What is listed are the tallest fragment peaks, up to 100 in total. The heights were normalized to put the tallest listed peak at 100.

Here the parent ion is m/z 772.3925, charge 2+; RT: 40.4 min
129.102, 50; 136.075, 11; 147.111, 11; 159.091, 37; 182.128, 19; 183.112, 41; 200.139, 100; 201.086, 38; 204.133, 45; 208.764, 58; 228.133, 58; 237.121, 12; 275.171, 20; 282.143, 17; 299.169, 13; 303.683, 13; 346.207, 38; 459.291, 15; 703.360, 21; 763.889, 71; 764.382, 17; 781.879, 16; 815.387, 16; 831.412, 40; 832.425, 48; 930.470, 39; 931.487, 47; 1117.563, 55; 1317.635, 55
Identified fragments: [(147.111, "y1"), (204.133, "y2"), (275.171, "y3"), (346.207, "y4"), (459.291, "y5"), (703.360, "y7"), (831.412, "y8"), (228.133, "b2"), (299.169, "b3"), (129.102, "y1-H2O"), (282.143, "b3-NH3"), (200.139, "a2"), (201.086, "int. AE"), (159.091, "imm(W)")]
Peptide call: QVAEWVQEDIAAGK
Confidence: confident
PTMs: none
Monoisotopic mass: 1542.7678 Da
Precursor mass error: +1.7 ppm
Cleavages seen: 9 of 13
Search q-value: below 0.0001
Order not fixed by the main ion series: Q1-V2, E4-V6, E8-D9

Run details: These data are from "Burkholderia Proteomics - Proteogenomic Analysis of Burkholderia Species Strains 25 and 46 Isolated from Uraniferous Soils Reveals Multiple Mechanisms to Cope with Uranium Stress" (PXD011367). Sample from Burkholderia sp. H5.7(2011). Recorded for this sample: strain: SRS-46; genome: SAMN08567954; material: cells; treatment: untreated (no uranium); dose: 0 µM uranium; time: 1 day; medium: 4 M medium with 0.04% yeast extract. The peptides come from proteins digested with trypsin. Recorded on Q Exactive.